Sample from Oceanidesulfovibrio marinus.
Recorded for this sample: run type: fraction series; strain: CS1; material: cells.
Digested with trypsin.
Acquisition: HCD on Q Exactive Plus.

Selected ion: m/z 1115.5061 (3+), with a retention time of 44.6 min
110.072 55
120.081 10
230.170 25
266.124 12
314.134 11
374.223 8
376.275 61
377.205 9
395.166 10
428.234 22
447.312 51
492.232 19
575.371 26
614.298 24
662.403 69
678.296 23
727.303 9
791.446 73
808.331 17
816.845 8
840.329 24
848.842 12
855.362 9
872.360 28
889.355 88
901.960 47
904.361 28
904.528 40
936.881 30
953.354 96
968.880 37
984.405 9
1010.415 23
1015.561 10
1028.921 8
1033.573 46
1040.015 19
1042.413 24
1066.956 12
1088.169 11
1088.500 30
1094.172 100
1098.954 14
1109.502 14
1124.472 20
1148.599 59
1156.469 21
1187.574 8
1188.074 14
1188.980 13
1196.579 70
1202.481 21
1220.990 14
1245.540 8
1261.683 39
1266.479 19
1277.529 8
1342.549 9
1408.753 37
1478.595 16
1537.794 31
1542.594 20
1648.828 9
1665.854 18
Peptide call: [+229.1629]-M[+15.9949]DADC[+57.0215]DPTDFEHQEFLDEIESQAK[+229.1629] (confident, 99%)
Modifications: a TMT 6/10/11-plex tag on the N-terminus, oxidation on M1, carbamidomethylation on C5 and a TMT 6/10/11-plex tag on K24
Intensity explained: 85%
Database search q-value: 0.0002
Peaks accounted for: {"H immonium": 110.072, "F immonium": 120.081, "intact tag": 230.170, "int. HQ": 266.124, "int. DPT": 314.134, "y1": 376.275, "b1": 377.205, "int. EHQ": 395.166, "b2-CH4SO": 428.234, "y2": 447.312, "b2": 492.232, "y3": 575.371, "b4-CH4SO": 614.298, "y4": 662.403, "b4": 678.296, "int. PTDFEH": 727.303, "y5": 791.446, "b12++": 840.329, "b6-CH4SO": 889.355, "y13++": 901.960, "b13++": 904.361, "y6": 904.528, "b6": 953.354, "b14++": 968.880, "y7-H2O": 1015.561, "y7": 1033.573, "y15++": 1040.015, "b15++": 1042.413, "p-CH4SO+++": 1094.172, "b16++": 1098.954, "p-H2O+++": 1109.502, "y8": 1148.599, "b17++": 1156.469, "y18-H2O++": 1187.574, "y18-NH3++": 1188.074, "y18++": 1196.579, "b9-CH4SO": 1202.481, "b18++": 1220.990, "y9": 1261.683, "b9": 1266.479, "b19++": 1277.529, "y10": 1408.753, "b11-CH4SO": 1478.595, "y11": 1537.794, "b11": 1542.594, "y12-NH3": 1648.828, "y12": 1665.854}